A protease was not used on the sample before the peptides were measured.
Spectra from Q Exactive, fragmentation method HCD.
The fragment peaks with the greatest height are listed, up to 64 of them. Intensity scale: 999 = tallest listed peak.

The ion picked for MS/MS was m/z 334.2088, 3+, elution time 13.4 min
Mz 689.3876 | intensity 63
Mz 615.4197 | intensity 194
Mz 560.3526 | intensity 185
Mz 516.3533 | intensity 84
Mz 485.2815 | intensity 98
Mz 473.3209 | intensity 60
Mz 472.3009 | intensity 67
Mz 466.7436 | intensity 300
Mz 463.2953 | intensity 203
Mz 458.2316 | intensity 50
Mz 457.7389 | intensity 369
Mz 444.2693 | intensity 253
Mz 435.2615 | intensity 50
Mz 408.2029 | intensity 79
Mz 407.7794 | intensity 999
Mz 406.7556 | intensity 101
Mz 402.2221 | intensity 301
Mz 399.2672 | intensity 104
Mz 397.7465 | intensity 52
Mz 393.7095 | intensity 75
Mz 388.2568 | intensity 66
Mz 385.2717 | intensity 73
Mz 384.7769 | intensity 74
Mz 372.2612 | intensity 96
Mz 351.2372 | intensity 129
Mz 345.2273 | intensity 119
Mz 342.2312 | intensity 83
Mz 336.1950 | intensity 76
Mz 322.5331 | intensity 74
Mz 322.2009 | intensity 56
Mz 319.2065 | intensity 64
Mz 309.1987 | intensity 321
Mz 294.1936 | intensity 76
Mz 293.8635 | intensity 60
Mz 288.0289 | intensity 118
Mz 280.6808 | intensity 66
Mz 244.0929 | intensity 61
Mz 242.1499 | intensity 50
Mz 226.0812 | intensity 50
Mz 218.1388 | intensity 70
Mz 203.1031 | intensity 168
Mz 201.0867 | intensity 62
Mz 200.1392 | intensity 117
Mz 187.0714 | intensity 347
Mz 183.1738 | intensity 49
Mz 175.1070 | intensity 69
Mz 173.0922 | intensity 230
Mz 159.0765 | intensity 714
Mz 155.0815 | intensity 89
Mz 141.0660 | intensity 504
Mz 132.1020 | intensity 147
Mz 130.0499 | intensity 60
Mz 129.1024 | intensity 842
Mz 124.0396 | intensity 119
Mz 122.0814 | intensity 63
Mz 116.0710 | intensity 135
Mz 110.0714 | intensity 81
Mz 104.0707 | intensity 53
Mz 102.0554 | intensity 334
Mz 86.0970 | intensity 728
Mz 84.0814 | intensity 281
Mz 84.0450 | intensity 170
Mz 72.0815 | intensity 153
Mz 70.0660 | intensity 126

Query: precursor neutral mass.
999.605 Da, obtained as 3 × (m/z − 1.00728).

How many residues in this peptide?
Peptide length = 9 residues.

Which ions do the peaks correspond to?
m/z 132.1020: y1 +L
m/z 388.2568: y3 +KQ
m/z 516.3533: y4 +K
m/z 615.4197: y5 +V
m/z 372.2612: y6^2 +K
m/z 407.7794: y7^2 +A
m/z 472.3009: y8^2 +E
m/z 187.0714: b2 +GE
m/z 435.2615: b8^2
m/z 242.1499: y2-H2O
m/z 399.2672: y7-NH3^2
m/z 463.2953: y8-H2O^2
m/z 159.0765: a2
m/z 72.0815: imm. V
m/z 84.0450: imm. E-H2O
m/z 84.0814: imm. K-NH3
m/z 86.0970: imm. L/I
m/z 102.0554: imm. E

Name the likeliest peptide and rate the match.
GEAKVKKQL (near certain, 99%)

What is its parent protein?
Ribosome-binding protein 1 (RRBP1, Q9P2E9), residues 740 to 748.

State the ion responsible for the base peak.
It is y7^2 at m/z 407.7794: the last 7 residues (AKVKKQL), charge 2+.